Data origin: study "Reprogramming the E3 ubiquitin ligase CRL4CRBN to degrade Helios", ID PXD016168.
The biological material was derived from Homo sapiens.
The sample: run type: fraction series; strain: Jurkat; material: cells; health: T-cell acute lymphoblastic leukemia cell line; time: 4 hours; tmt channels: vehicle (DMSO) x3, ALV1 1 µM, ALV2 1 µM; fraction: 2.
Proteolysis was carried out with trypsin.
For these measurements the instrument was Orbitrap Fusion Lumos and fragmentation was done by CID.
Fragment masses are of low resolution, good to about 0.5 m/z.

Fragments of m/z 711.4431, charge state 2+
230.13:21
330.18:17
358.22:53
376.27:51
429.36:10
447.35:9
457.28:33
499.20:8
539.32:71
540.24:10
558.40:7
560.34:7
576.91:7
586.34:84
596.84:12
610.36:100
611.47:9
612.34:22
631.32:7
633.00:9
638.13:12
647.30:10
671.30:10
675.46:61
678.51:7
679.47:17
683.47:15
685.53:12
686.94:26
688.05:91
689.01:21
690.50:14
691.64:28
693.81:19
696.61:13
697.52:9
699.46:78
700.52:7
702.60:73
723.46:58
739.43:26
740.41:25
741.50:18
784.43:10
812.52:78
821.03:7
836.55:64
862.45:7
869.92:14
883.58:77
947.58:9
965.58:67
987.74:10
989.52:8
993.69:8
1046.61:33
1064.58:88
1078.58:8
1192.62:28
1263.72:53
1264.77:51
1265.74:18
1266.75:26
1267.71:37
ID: [TMT6plex]-QVELLAYK[TMT6plex] (0.99)
Mods: a TMT 6/10/11-plex tag on the N-terminus and a TMT 6/10/11-plex tag on K8; Formula: C61[13C]8H114N12[15N]2O17; Bonds covered: 7 of 7; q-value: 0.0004; From protein: Pericentrin (PCNT, O95613); Precursor neutral mass: 1420.872 Da
Peak identities: 610.36 (y3), 1064.58 (y7), 586.34 (b3), 699.46 (b4), 812.52 (b5), 883.58 (b6), 702.60 (prec-H2O++), 539.32 (y2), 965.58 (y6), 836.55 (y5), 723.46 (y4), 358.22 (b1), 376.27 (y1), 457.28 (b2), 1046.61 (b7), 330.18 (a1), 429.36 (a2), 540.24 (y2 M+1), 947.58 (y6-H2O), 611.47 (y3 M+1), 700.52 (b4 M+1), 558.40 (a3)